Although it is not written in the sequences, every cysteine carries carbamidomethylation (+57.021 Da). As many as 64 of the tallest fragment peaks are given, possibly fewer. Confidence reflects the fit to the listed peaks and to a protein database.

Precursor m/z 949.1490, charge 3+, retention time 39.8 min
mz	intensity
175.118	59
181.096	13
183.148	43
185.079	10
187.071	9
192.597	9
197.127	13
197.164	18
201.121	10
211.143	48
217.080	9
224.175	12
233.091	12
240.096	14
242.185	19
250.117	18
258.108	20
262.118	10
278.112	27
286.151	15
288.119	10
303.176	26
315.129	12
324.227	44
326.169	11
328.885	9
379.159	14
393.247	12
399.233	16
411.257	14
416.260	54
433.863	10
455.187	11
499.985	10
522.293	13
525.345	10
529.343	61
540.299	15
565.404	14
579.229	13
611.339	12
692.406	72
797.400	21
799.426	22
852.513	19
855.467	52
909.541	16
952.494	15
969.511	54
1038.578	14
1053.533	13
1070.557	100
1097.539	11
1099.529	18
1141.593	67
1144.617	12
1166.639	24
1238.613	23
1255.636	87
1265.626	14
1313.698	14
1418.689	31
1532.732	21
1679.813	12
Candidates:
#1 KLPLLSEAGEQFNYNATNYYILQR: 99%
Modified residues: none; Molecular formula: C130H197N33O39; Precursor error: -6.8 ppm; Cleavages seen: 18 of 23; Protein's organism: Flavobacterium johnsoniae
Interpreted peaks:
ion	m/z
y8	1070.557
y10	1255.636
y5	692.406
y9	1141.593
y4	529.343
y1	175.118
y3	416.260
y7	969.511
y6	855.467
LP internal	211.143
LPL internal	324.227
LP-CO internal	183.148
y11	1418.689
NY internal	278.112
y2	303.176
b11	1166.639
y10-NH3	1238.613
y12	1532.732
EQ internal	258.108
b2	242.185
b8	852.513
NY-CO internal	250.117
y3-NH3	399.233
b9	909.541
PLLSE internal	540.299
y2-NH3	286.151
TNY internal	379.159
PLLS internal	411.257
b10	1038.578
EQ-H2O internal	240.096
b5	565.404
b12	1313.698
y8-NH3	1053.533
GEQ internal	315.129
b2-H2O	224.175
PLLSEA internal	611.339
y13	1679.813
LS internal	201.121
FN internal	262.118
SEA internal	288.119
SE internal	217.080
GE internal	187.071

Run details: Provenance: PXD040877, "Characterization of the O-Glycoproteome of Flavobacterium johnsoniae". Sample: Flavobacterium johnsoniae UW101. Recorded for this sample: strain: UW101; material: soluble fraction; extract: SDS-PAGE gel bands, trypsin digest. Proteins were proteolysed with trypsin. Acquisition instrument: Orbitrap Fusion Lumos.